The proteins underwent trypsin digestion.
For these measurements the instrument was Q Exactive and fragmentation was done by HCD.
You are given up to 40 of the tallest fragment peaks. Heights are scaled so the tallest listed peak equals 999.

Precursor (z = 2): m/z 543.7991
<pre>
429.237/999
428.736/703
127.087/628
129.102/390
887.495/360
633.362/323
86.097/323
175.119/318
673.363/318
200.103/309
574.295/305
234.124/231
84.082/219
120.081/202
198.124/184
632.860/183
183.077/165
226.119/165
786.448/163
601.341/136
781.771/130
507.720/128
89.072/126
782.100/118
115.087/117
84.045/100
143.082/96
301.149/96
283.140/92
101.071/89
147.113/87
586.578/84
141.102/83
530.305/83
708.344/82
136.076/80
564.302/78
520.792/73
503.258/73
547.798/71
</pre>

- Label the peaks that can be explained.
  84.045 = Imm-E-H2O, 86.097 = Imm-L/I, 101.071 = Imm-Q, 175.119 = y1, 183.077 = b2-NH3, 200.103 = b2, 283.140 = b3-H2O, 301.149 = b3, 503.258 = y4, 574.295 = y5, 673.363 = y6, 786.448 = y7, 887.495 = y8

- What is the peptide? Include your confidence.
  1. AQTLVAQAER 0.99

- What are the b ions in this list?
  b2 and b3.

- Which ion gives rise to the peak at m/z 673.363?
  Ion y6 is the peak at m/z 673.363: the last 6 residues (VAQAER), charge 1+.

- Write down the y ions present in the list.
  y1, y4, y5, y6, y7 and y8.

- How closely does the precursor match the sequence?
  By calculation the m/z is 543.7987, which means an error of +0.7 ppm.